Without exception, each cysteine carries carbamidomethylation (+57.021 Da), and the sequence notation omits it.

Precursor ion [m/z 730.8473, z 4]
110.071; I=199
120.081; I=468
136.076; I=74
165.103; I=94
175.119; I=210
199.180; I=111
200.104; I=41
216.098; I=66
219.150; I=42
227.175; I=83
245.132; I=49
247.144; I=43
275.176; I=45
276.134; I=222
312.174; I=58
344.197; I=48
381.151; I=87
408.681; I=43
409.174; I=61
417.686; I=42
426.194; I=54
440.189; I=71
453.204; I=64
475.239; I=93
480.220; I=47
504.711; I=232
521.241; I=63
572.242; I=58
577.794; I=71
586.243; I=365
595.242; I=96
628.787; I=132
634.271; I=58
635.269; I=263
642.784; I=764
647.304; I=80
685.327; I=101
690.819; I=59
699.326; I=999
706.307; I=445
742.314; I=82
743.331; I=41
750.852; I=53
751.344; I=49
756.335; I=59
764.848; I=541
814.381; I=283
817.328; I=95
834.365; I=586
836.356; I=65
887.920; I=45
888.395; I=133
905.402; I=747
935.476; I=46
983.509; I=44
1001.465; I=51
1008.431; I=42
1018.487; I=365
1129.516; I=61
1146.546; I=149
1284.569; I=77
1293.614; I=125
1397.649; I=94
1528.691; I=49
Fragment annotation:
175.12: y1 +R
312.17: y2 +H
475.24: y3 +Y
635.27: y4 +C
706.31: y5 +A
834.37: y6 +Q
417.69: y6++
905.40: y7 +A
453.20: y7++
1018.49: y8 +L
1146.55: y9 +Q
1293.61: y10 +F
647.30: y10++
381.15: b3 +NEH
480.22: b4 +V
595.24: b5 +D
742.31: b6 +F
440.19: b7++ +H
504.71: b8++ +E
586.24: b9++ +Y
1284.57: b10 +L
642.78: b10++
1397.65: b11 +L
699.33: b11++
1528.69: b12 +M
764.85: b12++
814.38: b13++ +V
887.92: b14++ +F
409.17: y6-NH3++
1001.47: y8-NH3
1129.52: y9-NH3
634.27: b10-NH3++
690.82: b11-NH3++
756.34: b12-NH3++
216.10: a2
199.18: int(LL-CO)
200.10: int(AQ)
219.15: int(VF-CO)
227.18: int(LL)
245.13: int(LM)
247.14: int(VF)
276.13: int(FQ)
344.20: int(LMV)
110.07: Imm-H
120.08: Imm-F
136.08: Imm-Y
Leading candidate: NEHVDFHEYLLMVFQLAQACYHR
ID confidence: firm
Modifications: only the fixed ones; Calculated mass: 2919.3585 Da; Matched intensity: 88%; Cleavages seen: 20 of 22; Organism: Bos taurus; Order not fixed by the main ion series: N1-H3

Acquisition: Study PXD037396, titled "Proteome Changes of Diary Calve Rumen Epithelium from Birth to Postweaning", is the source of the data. The sample material stems from Bos taurus. Experimental condition: strain: Holstein; material: rumen epithelium. The proteins were cleaved with trypsin. Note that the data were acquired on Q Exactive HF with HCD fragmentation.